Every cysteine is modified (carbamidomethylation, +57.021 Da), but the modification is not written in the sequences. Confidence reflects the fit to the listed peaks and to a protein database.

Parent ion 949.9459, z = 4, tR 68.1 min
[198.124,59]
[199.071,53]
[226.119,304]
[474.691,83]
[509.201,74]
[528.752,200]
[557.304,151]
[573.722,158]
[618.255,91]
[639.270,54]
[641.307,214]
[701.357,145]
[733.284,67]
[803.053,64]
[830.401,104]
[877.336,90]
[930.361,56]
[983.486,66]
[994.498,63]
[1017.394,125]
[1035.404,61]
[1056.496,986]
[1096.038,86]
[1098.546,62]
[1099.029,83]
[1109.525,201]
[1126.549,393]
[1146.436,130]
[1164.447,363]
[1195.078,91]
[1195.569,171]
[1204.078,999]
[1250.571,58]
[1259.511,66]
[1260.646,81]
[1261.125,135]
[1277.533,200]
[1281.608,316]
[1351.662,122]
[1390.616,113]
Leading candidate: SPSM[Oxidation]AQDSGASELLPNGDLEKRSEPQPEEGSPAGGQK [highly likely]
Formula: C155H250N46O63S
Matched intensity: 74%
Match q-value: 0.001
Source protein: DNA (cytosine-5)-methyltransferase 3A (DNMT3A, Q9Y6K1)
Peaks accounted for:
557.304 y6
701.357 y8
830.401 y9
1056.496 y11
528.752 y11++
1281.608 y13
641.307 y13++
1204.078 y23++
803.053 y23+++
618.255 b6
733.284 b7
877.336 b9
1035.404 b11
1164.447 b12
1277.533 b13
1390.616 b14
1195.078 y23-H2O++
1195.569 y23-NH3++
930.361 b10-H2O
1017.394 b11-H2O
1146.436 b12-H2O
1259.511 b13-H2O
198.124 internal PQ-CO
226.119 internal PQ

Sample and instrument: Taxonomy: Homo sapiens. Sample conditions: material: recombinant DNMT3A1 (1-427) in complex with H3Kc36me2 nucleosomes; treatment: EDC/sulfo-NHS cross-linking; extract: gel bands above DNMT3A1 1-427, tryptic digest. The peptides result from digestion with trypsin. The mass spectrometer was Orbitrap Fusion Lumos.